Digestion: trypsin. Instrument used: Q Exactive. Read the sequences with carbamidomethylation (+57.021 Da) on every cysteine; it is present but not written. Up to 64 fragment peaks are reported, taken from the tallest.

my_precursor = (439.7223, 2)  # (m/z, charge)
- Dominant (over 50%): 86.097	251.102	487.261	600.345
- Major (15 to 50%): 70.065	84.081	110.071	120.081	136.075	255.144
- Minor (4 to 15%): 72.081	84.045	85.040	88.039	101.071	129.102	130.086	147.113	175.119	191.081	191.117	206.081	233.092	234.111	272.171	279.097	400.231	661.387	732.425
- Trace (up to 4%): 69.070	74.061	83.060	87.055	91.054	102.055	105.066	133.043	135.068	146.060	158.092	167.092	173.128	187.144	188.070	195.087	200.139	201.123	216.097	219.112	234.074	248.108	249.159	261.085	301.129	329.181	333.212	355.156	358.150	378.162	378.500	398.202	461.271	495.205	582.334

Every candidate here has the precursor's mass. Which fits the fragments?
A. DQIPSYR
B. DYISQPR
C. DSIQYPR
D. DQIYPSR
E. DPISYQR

The answer is DYISQPR, option B.

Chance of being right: 99%
Annotation: a2 = 251.102; y4 = 487.261; immonium L/I = 86.097; y5 = 600.345; immonium Y = 136.075; y2-NH3 = 255.144; immonium P = 70.065; b2 = 279.097; y2 = 272.171; a1 = 88.039; immonium Q = 101.071; y1 = 175.119; y3 = 400.231; immonium Q-NH3 = 84.045; internal-SQ = 216.097; internal-IS = 201.123; internal-IS-CO = 173.128; y5-H2O = 582.334; y1-NH3 = 158.092; b2-H2O = 261.085; internal-ISQ = 329.181